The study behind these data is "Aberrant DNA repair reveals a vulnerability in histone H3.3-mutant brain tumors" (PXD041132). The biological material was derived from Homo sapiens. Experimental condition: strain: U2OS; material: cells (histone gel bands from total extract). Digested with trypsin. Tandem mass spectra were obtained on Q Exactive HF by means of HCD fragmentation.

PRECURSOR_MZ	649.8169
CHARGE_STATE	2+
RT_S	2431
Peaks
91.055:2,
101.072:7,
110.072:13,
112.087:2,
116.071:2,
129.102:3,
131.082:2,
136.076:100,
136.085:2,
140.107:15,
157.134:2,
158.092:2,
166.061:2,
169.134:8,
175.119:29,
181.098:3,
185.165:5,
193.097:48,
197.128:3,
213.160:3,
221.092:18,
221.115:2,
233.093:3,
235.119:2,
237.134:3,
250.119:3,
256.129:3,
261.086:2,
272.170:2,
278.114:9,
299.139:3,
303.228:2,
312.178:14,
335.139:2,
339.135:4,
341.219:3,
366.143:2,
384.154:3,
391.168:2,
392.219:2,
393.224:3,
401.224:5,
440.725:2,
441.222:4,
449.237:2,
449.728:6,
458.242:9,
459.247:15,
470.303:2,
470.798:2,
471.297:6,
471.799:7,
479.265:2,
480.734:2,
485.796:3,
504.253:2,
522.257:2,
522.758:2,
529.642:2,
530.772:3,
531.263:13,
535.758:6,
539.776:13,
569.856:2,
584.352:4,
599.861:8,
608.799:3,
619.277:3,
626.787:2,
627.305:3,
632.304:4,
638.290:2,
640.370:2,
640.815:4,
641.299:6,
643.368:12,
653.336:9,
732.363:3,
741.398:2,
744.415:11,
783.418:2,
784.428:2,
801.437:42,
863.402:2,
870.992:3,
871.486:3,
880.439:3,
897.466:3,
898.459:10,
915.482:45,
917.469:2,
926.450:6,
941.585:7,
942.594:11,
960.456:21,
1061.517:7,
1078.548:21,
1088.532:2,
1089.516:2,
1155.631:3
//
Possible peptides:
  GYYNGTK[Propionyl]FHR - 90%
Elemental formula: C60H83N17O16
Calculated monoisotopic mass: 1297.6204 Da
Precursor error: -0.9 ppm
Explained intensity: 65%
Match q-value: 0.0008
Residues the ladder does not order: G1-Y2
What each peak is: 175.119 = y1, 312.178 = y2, 459.247 = y3, 643.368 = y4, 744.415 = y5, 801.437 = y6, 401.224 = y6++, 915.482 = y7, 458.242 = y7++, 1078.548 = y8, 539.776 = y8++, 221.092 = b2, 384.154 = b3, 158.092 = y1-NH3, 392.219 = y6-H2O++, 897.466 = y7-H2O, 898.459 = y7-NH3, 449.237 = y7-H2O++, 449.728 = y7-NH3++, 1061.517 = y8-NH3, 530.772 = y8-H2O++, 531.263 = y8-NH3++, 366.143 = b3-H2O, 193.097 = a2, 640.815 = p-H2O++, 641.299 = p-NH3++, 250.119 = internal YN-CO, 278.114 = internal YN, 110.072 = H immonium, 112.087 = R-NH3 immonium, 136.076 = Y immonium